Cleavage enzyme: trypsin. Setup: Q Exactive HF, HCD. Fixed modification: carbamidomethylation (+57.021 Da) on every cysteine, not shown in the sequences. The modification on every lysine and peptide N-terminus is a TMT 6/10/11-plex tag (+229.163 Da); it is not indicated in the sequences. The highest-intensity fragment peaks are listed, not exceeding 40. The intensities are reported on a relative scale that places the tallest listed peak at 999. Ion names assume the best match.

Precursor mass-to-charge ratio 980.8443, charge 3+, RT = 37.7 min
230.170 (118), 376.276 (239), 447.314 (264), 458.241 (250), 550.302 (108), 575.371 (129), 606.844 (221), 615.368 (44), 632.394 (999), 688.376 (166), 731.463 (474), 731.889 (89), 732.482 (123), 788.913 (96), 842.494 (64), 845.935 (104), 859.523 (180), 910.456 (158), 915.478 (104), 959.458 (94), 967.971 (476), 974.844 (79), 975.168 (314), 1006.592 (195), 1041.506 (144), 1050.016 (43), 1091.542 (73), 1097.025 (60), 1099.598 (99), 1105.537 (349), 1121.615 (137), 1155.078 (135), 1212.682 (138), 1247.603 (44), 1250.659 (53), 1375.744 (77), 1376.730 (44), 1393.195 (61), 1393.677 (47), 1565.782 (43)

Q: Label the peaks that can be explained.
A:
mz,ion
376.276,y1+
447.314,y2+
575.371,y3+
632.394,y4+
731.463,y5+
859.523,y6+
1006.592,y7+
1121.615,y8+
1250.659,y9+
1565.782,y12+
915.478,b6+
458.241,b6++
1099.598,b8+
550.302,b8++
1212.682,b9+
606.844,b9++
1375.744,b10+
688.376,b10++
731.889,b11++
788.913,b12++
845.935,b13++
910.456,b14++
967.971,b15++
1041.506,b16++
1105.537,b17++
1155.078,b18++
1247.603,b20++
615.368,y4-NH3+
842.494,y6-NH3+
959.458,b15-NH3++
1097.025,b17-NH3++
974.844,precursor-H2O+++
975.168,precursor-NH3+++
230.170,cleaved tag

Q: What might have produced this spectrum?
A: TSRPEN[Deamidated]AIIYSNNEDFQVGQAK (95%)

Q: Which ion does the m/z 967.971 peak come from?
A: The ion b15++ accounts for m/z 967.971: the first 15 residues (TSRPENAIIYSNNED), charge 2+.

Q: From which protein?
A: Transketolase (Tkt, P50137), residues 472 to 493.

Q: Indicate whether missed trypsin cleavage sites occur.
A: No site was missed.

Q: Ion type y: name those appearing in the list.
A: y1, y2, y3, y4, y5, y6, y7, y8, y9 and y12.